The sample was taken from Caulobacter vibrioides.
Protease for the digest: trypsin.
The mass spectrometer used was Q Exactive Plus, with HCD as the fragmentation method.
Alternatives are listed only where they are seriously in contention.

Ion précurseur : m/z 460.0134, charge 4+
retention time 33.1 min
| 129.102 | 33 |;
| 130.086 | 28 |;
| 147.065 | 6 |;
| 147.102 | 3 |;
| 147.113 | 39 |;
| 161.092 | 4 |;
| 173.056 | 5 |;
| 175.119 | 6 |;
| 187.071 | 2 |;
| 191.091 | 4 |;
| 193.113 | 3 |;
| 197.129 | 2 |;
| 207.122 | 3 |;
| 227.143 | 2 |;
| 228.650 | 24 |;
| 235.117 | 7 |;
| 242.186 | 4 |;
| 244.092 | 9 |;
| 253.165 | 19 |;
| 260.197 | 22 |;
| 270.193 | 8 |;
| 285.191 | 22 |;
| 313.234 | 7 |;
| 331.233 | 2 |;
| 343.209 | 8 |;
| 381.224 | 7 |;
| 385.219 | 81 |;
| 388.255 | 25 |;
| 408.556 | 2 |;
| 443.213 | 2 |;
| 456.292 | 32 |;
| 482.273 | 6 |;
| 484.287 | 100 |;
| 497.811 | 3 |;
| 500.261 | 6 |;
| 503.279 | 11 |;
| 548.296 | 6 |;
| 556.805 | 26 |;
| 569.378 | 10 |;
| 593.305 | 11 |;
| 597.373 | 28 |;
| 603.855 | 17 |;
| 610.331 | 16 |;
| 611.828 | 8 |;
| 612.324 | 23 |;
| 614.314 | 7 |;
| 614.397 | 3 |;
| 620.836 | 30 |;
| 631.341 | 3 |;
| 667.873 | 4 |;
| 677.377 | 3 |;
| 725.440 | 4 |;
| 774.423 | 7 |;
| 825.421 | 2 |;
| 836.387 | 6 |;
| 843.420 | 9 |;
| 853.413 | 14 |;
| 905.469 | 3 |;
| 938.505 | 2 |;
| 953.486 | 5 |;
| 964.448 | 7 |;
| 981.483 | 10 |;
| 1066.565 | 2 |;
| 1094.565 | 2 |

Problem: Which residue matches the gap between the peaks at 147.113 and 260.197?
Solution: The step is 113.084; leucine or isoleucine (L/I) has residue mass 113.084 and matches it.

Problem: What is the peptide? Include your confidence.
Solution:
- LRDVLQLRPDQDGALK (0.99)

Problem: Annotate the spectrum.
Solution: 129.102 [y1-H2O]; 130.086 [y1-NH3]; 147.113 [y1]; 173.056 [internal-DG]; 193.113 [b3++]; 242.186 [y2-H2O]; 244.092 [internal-DQ]; 253.165 [b2-NH3]; 260.197 [y2]; 270.193 [b2]; 331.233 [y3]; 385.219 [b3]; 388.255 [y4]; 456.292 [a4]; 482.273 [internal-LRPD]; 484.287 [b4]; 497.811 [b8++]; 500.261 [y9++]; 503.279 [y5]; 548.296 [y10-NH3++]; 556.805 [y10++]; 569.378 [a5]; 597.373 [b5]; 603.855 [b10++]; 611.828 [y11-H2O++]; 612.324 [y11-NH3++]; 614.314 [y6-NH3]; 620.836 [y11++]; 631.341 [y6]; 667.873 [b11++]; 677.377 [y12++]; 843.420 [y8]

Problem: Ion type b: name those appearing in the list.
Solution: b2, b3, b4, b5, b8, b10 and b11.